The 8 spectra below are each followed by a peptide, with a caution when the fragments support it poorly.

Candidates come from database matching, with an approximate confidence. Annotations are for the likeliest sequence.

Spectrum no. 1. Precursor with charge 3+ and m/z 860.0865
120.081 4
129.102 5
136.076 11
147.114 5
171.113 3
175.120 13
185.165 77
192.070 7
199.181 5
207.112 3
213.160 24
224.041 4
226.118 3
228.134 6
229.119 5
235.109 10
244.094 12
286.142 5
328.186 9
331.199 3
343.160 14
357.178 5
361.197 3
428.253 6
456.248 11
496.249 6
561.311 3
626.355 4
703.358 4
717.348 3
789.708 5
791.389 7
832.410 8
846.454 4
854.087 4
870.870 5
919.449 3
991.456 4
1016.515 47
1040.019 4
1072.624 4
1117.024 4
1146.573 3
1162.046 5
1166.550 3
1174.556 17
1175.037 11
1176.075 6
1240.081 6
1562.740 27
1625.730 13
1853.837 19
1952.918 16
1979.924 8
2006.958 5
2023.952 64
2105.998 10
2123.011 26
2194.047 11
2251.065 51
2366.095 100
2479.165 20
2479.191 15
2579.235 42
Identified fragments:
2366.10  y22
185.17  a2
2023.95  y18
2251.07  y21
1016.52  y8
1562.74  b16
2123.01  y19
213.16  b2
2479.17  y23
1853.84  y16
1174.56  y22-H2O²⁺
1952.92  y17
343.16  DGAV internal
175.12  y1
244.09  DGA internal
2194.05  y20
1175.04  y22-NH3²⁺
456.25  b5
2106.00  y19-NH3
328.19  b3
228.13  GAV internal
428.25  a5
1240.08  y23²⁺
357.18  LDGA internal
286.14  LDG internal
870.87  y15²⁺
229.12  LD internal
1117.02  y21-H2O²⁺
854.09  precursor-H2O³⁺
626.36  b7
361.20  y2
171.11  AV internal
226.12  PQ internal
561.31  y4
919.45  y7
Ranking: {"VLDGAVAVLDAQSGVEPQTETVWR, carrying a calcium ion in place of two protons (+37.947 Da) at an undetermined site": "high"}

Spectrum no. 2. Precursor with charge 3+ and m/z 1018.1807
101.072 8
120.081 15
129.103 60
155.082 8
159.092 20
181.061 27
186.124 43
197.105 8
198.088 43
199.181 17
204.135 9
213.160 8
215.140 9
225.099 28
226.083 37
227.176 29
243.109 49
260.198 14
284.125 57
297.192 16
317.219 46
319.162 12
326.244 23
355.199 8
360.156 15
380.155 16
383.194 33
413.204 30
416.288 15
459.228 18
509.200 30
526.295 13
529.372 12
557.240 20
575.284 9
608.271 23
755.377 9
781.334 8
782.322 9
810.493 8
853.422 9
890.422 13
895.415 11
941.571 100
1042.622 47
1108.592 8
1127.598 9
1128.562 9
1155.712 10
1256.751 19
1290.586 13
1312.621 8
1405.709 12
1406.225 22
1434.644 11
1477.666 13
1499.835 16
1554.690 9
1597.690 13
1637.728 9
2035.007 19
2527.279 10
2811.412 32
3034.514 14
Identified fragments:
941.57  y9
284.13  PGE internal
243.11  b2
1042.62  y10
317.22  y3
186.12  GK internal
226.08  b2-NH3
383.19  PGEV internal
509.20  b5-NH3
413.20  PSLD internal
225.10  b2-H2O
608.27  b6-NH3
159.09  Imm-W
557.24  PGEVC[+71.0371] internal
1256.75  y12
297.19  PAK internal
1499.84  y15
380.16  b4-NH3
416.29  y4
260.20  y2
529.37  y5
1405.71  y26²⁺
1155.71  y11
1127.60  y21²⁺
755.38  PAKWEE[+14.0157] internal
782.32  b7-NH3
215.14  TL internal
101.07  a1
213.16  LV internal
155.08  PG internal
781.33  b7-H2O
Ranking: {"QNPGEVC[+71.0371]PAKWEE[+14.0157]GGETLTPSLDLVGKI": "very low", "QNPGEVC[+71.0371]PAKWE[+14.0157]EGGETLTPSLDLVGKI": "very low"}

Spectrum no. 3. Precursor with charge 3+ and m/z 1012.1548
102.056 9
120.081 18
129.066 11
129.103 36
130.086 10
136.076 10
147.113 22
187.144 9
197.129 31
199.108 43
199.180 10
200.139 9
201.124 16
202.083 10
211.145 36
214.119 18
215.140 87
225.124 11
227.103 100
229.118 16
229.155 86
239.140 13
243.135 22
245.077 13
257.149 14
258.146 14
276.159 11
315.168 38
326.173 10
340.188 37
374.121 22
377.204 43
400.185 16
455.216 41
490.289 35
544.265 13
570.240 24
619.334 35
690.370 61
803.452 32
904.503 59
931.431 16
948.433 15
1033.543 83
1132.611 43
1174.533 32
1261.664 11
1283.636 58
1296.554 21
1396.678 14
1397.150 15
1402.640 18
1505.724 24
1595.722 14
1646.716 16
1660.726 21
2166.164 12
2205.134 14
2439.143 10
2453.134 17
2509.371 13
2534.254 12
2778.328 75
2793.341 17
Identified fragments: none
Ranking: unassigned

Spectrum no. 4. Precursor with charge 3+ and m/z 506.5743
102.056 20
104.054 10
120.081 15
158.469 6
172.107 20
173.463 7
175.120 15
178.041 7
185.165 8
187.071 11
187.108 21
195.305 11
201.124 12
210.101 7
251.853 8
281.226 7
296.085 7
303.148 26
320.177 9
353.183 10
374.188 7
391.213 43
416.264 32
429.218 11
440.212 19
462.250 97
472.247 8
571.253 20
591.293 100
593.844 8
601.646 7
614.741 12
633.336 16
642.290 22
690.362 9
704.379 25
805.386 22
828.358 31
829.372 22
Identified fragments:
591.29  y5
462.25  y4
391.21  y3
828.36  b8
303.15  y2-NH3
805.39  y7
642.29  b6
172.11  y1-NH3
571.25  b5
102.06  Imm-E
440.21  PDLN internal
187.07  AD internal
104.05  Imm-M
690.36  y6
320.18  y2
374.19  y3-NH3
Ranking: {"MPDLNAADVEAAMR(me)": "moderate"}

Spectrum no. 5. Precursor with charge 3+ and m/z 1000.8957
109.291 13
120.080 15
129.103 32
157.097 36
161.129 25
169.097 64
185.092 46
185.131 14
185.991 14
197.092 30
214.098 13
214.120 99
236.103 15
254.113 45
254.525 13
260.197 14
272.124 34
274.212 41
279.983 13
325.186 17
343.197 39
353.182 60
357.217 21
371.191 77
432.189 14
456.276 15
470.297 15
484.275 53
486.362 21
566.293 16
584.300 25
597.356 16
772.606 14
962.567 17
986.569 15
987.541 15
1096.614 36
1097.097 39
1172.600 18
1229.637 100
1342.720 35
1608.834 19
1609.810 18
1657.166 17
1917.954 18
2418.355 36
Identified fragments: none
Ranking: unidentified

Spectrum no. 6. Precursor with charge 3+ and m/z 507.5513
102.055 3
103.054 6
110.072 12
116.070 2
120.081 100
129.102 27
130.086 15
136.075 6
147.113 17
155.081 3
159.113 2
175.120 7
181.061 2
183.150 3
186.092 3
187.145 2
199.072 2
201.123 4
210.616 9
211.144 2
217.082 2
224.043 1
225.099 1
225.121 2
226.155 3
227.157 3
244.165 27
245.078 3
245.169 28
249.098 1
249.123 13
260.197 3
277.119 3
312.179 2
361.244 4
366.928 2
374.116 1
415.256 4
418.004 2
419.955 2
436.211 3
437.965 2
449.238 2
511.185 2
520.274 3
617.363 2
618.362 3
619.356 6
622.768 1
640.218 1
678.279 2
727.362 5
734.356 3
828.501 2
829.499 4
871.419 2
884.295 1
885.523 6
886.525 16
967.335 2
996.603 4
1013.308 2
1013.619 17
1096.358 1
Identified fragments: none
Ranking: no peptide assigned

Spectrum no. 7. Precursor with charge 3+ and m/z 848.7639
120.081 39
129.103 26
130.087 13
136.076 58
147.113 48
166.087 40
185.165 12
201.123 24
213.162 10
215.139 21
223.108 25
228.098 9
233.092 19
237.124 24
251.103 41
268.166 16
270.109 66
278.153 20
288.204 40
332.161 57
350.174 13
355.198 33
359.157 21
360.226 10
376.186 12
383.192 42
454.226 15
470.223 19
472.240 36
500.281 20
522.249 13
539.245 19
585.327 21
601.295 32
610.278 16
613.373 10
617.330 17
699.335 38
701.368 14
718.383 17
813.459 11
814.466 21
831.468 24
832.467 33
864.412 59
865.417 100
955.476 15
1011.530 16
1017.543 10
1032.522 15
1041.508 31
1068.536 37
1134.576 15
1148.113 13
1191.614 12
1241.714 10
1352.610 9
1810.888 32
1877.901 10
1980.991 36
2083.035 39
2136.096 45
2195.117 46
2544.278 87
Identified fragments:
2544.28  precursor
136.08  Imm-Y
332.16  b3-H2O
147.11  y1
2195.12  y21
2136.10  b21
251.10  b2
1980.99  y19
1810.89  y17
129.10  y1-H2O
223.11  a2
278.15  y2
233.09  b2-H2O
617.33  b6-H2O
1032.52  y20-H2O²⁺
955.48  y18²⁺
130.09  y1-NH3
350.17  b3
Ranking: {"YSVLTAVGLLPIAVSGVNIDDMMK and a calcium ion in place of two protons (+37.947 Da), position not fixed by the fragments": "low"}

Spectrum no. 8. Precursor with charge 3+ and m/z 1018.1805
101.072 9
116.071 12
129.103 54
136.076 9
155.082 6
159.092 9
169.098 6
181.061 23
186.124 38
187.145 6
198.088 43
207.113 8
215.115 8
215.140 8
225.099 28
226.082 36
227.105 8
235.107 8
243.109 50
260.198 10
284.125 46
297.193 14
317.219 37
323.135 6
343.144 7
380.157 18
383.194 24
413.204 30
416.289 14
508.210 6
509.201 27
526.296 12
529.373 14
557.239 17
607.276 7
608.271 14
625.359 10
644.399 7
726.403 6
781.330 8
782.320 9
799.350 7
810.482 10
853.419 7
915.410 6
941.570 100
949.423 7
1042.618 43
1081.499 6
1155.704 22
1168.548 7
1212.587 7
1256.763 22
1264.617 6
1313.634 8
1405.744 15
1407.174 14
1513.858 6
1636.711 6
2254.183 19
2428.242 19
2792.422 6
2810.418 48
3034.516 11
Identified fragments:
941.57  y9
243.11  b2
2810.42  y26
284.13  PGE internal
1042.62  y10
186.12  GK internal
317.22  y3
226.08  b2-NH3
413.20  PSLD internal
225.10  b2-H2O
509.20  b5-NH3
383.19  PGEV internal
1155.70  y11
1256.76  y12
2254.18  y21
2428.24  y22
380.16  b4-NH3
557.24  PGEVC[+71.0371] internal
529.37  y5
297.19  PAK internal
608.27  b6-NH3
416.29  y4
625.36  PSLDLV internal
260.20  y2
159.09  Imm-W
782.32  b7-NH3
101.07  a1
215.14  TL internal
781.33  b7-H2O
215.12  a2
949.42  b17²⁺
644.40  y6
799.35  b7
343.14  C[+71.0371]PA internal
1513.86  y15
155.08  PG internal
2792.42  y26-H2O
323.14  b3-NH3
1636.71  b15-NH3
169.10  PA internal
187.15  TL-CO internal
508.21  b5-H2O
Ranking: {"QNPGEVC[+71.0371]PAKWEEGGE[+14.0157]TLTPSLDLVGKI": "very low"}

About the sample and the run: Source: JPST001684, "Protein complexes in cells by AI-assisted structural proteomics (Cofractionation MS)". In terms of species, the sample is from Bacillus subtilis subsp. subtilis str. 168. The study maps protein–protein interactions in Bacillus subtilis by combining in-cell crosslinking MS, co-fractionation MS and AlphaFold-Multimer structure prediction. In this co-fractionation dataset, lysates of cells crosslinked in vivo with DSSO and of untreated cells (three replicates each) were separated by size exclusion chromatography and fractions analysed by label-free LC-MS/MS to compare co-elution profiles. Proteins were digested with trypsin. MS used: Q Exactive.